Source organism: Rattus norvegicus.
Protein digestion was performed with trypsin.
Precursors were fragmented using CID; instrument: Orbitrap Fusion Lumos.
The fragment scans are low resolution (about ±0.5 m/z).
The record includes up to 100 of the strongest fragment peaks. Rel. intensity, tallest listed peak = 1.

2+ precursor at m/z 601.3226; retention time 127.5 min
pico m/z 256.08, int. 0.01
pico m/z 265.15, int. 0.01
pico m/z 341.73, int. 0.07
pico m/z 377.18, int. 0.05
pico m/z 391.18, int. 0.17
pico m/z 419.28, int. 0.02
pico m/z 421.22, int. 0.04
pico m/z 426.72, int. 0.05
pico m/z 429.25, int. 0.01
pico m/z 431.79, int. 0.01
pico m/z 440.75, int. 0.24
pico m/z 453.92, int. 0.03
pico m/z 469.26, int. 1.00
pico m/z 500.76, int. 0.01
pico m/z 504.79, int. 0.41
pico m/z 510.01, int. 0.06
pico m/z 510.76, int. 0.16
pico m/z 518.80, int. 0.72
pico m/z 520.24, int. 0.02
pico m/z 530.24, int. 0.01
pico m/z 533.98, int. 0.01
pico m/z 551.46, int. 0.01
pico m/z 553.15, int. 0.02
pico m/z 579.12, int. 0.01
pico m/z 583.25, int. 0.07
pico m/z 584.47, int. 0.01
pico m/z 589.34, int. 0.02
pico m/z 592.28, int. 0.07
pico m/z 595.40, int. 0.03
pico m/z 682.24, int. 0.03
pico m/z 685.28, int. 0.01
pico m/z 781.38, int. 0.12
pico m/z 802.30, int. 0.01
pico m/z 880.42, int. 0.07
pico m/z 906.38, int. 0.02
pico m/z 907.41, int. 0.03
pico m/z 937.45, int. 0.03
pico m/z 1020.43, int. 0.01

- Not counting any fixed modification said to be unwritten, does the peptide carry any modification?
  Yes. On the peptide: a TMT 6/10/11-plex tag on the N-terminus.

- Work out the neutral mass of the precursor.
  A neutral mass of 1200.631 Da follows from (m/z − 1.00728) × 2.

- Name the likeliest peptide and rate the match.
  [TMT6plex]-EGHEVVGVF - 99%

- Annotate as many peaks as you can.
  b7 2+ (469.26), b8 2+ (518.80), b6 2+ (440.75), b5 2+ (391.18), b5 (781.38), b4 2+ (341.73), b6 (880.42), p-H2O 2+ (592.28), y4 (421.22), b7 (937.45), b4 (682.24), b3 (553.15), y2 (265.15)

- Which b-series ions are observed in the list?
  b3, b4, b5, b6, b7 and b8.

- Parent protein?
  Cytosolic 10-formyltetrahydrofolate dehydrogenase (Aldh1l1, P28037), residues 22 to 30; the same sequence is also encoded elsewhere (other genes: 1).

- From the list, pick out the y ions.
  y2 and y4.